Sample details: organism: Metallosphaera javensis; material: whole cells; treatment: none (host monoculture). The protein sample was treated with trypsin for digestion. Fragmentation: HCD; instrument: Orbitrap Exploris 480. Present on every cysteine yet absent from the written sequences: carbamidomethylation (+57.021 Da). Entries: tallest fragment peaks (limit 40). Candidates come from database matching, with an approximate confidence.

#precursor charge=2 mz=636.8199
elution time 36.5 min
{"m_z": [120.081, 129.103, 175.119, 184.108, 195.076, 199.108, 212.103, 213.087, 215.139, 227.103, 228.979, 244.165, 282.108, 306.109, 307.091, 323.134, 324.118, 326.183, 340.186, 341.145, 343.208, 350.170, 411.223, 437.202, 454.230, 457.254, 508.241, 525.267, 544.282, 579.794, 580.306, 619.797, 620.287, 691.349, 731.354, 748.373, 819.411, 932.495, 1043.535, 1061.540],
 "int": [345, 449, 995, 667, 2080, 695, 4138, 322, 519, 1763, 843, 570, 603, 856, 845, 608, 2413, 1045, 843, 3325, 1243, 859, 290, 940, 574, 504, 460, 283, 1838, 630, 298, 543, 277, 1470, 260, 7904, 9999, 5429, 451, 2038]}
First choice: NPELAGFSNPAR (99%)
Formula: C55H85N17O18 | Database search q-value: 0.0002 | Precursor neutral mass: 1271.625 Da | Residues the ladder does not order: P10-A11
Peak assignments: 819.411 = y8+, 748.373 = y7+, 932.495 = y9+, 212.103 = b2+, 341.145 = b3+, 324.118 = b3-NH3+, 195.076 = b2-NH3+, 1061.540 = y10+, 544.282 = y5+, 227.103 = PE internal, 691.349 = y6+, 343.208 = y3+, 326.183 = y3-NH3+, 175.119 = y1+, 437.202 = b4-NH3+, 340.186 = PEL internal, 199.108 = PE-CO internal, 184.108 = a2+, 579.794 = y11++, 323.134 = b3-H2O+, 454.230 = b4+, 457.254 = y4+, 508.241 = b5-NH3+, 1043.535 = y10-H2O+, 120.081 = Imm-F, 411.223 = PELA internal, 525.267 = b5+, 731.354 = y7-NH3+